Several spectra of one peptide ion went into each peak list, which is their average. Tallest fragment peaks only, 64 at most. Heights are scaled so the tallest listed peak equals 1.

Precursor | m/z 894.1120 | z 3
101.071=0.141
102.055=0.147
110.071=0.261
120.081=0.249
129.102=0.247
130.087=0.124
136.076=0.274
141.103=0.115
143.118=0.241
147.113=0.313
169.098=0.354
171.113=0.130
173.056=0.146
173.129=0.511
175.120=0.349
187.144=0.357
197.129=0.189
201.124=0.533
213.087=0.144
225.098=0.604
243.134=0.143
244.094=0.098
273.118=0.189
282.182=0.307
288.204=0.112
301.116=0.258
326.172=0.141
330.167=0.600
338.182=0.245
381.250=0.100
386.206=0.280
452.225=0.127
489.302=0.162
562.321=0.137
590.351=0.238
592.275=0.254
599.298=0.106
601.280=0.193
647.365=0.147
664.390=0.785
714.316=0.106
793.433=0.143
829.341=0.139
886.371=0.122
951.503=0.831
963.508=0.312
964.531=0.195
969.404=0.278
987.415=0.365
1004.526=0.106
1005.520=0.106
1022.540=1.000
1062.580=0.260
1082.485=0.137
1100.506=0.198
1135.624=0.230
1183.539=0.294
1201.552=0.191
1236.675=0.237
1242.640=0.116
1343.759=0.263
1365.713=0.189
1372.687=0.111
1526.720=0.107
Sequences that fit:
1. SHIN[Deamidated]FDDGTITIETIAGTEPAAHLR (fairly confident)
Modified residues: deamidation on N4
Monoisotopic mass: 2679.3140 Da
Matched intensity: 36%
Bond coverage: 11 of 24
Taxon: Escherichia coli
Order not fixed by the main ion series: S1-H2, N4-I12, G17-T18, P20-H23
Peak identities:
ion	m/z
imm. E	102.055
imm. H	110.071
imm. F	120.081
y1+	175.120
b2+	225.098
y2+	288.204
b3+	338.182
y6-NH3+	647.365
y6+	664.390
b13-NH3++	714.316
y7+	793.433
y9+	951.503
y10-H2O+	1004.526
y10-NH3+	1005.520
y10+	1022.540
y11+	1135.624
y12+	1236.675
y13+	1365.713

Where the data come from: Material from Escherichia coli was analysed. Fragmented by HCD.